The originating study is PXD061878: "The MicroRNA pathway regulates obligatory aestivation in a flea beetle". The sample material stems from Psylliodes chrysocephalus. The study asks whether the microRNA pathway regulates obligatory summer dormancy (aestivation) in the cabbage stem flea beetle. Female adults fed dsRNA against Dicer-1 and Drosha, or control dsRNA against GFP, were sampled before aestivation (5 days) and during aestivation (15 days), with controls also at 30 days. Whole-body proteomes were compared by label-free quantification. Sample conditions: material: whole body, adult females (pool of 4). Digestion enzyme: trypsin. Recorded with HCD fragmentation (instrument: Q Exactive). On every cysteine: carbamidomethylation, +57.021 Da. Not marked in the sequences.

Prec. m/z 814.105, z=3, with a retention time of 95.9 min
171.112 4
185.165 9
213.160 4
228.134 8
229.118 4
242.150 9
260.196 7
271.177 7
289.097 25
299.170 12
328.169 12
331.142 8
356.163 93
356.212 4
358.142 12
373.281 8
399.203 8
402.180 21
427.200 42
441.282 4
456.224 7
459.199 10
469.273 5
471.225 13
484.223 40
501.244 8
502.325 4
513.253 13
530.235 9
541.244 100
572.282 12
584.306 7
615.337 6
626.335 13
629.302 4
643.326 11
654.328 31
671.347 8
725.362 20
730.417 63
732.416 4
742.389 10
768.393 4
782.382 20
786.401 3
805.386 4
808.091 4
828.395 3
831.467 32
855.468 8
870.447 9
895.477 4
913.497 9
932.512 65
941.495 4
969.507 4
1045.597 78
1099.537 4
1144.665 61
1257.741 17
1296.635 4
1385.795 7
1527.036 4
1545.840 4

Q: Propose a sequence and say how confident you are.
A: (pyro)-QMLAGGLAGLCQIVITTPMELLK [near certain, 99%]

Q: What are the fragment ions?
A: {"171.112": "int GL", "185.165": "int IV-CO", "213.160": "int IV", "228.134": "int GGL", "242.150": "int QI", "260.196": "y(2)", "289.097": "int CQ", "299.170": "int LAGG", "328.169": "a(3)", "331.142": "int GLC", "356.163": "b(3)", "358.142": "int PME", "373.281": "y(3)", "399.203": "a(4)", "402.180": "int LCQ", "427.200": "b(4)", "459.199": "int GLCQ", "471.225": "int PMEL", "484.223": "b(5)", "502.325": "y(4)", "541.244": "b(6)", "626.335": "a(7)", "654.328": "b(7)", "725.362": "b(8)", "730.417": "y(6)", "782.382": "b(9)", "808.091": "prec-H2O^3", "831.467": "y(7)", "895.477": "b(10)", "932.512": "y(8)", "1045.597": "y(9)", "1144.665": "y(10)", "1257.741": "y(11)", "1296.635": "b(13)", "1385.795": "y(12)", "1545.840": "y(13)"}

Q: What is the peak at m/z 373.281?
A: It is y(3) at m/z 373.281: the last 3 residues (LLK), charge 1+.